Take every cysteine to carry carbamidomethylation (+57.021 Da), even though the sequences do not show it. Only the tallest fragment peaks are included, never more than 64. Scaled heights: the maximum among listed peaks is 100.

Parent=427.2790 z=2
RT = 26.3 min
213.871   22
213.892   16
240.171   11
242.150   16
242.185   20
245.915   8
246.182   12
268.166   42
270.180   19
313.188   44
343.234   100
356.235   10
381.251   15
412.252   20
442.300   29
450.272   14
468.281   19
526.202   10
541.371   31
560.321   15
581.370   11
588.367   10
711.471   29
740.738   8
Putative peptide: AAK[Acetyl]VVPVK
P(correct): 0.99
Chemical formula: C40H72N10O10
Monoisotopic mass: 852.5433 Da
Intensity explained: 62%
Cleavages seen: 5 of 7
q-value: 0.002
Species: Homo sapiens
Residues whose order the peaks leave open: V7-K8
Matched peaks: 242.150 [internal-AK[Acetyl]] | 242.185 [internal-K[Acetyl]V-CO] | 246.182 [y2] | 270.180 [internal-K[Acetyl]V] | 313.188 [b3] | 343.234 [y3] | 356.235 [y6²⁺] | 412.252 [b4] | 442.300 [y4] | 541.371 [y5] | 711.471 [y6]

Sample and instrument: The sample derives from Homo sapiens. Sample details: strain: HepG2; material: cells; health: hepatoblastoma; genotype: wild type; extract: lysine acetylation peptide enrichment (pan anti-Kac). Digestion protease: trypsin. Fragment spectra were generated by HCD and measured on Q Exactive HF.